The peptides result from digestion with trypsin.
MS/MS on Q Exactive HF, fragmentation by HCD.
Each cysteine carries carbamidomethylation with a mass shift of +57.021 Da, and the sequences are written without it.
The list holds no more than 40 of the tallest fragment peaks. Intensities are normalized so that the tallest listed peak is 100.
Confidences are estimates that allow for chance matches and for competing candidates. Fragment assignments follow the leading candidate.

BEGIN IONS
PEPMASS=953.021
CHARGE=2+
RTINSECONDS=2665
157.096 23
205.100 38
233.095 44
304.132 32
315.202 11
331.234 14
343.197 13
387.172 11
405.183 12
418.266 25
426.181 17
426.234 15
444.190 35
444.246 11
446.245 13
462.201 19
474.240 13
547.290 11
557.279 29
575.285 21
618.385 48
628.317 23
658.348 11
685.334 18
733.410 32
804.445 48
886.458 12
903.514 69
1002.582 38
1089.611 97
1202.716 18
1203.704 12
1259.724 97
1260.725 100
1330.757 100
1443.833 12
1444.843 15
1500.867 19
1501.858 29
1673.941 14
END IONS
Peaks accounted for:
331.234  y3
418.266  y4
618.385  y6
733.410  y7
804.445  y8
903.514  y9
1002.582  y10
1089.611  y11
1259.724  y13
1330.757  y14
1443.833  y15
1500.867  y16
233.095  b2
304.132  b3
405.183  b4
462.201  b5
575.285  b6
387.172  b4-H2O
444.190  b5-H2O
557.279  b6-H2O
628.317  b7-H2O
685.334  b8-H2O
205.100  a2
547.290  a6
343.197  int ATGI
1260.725  y13 M+1
1444.843  y15 M+1
1501.858  y16 M+1
Possible identities:
* TMATGIAGLSVVADSLSAIK (high)
Modifications: none; Theoretical neutral mass: 1904.0289 Da; Intensity explained: 86%; Neutral mass: 1904.027 Da; Order not shown by the fragments: T1-M2, G8-L9, S15-L16, A18-K20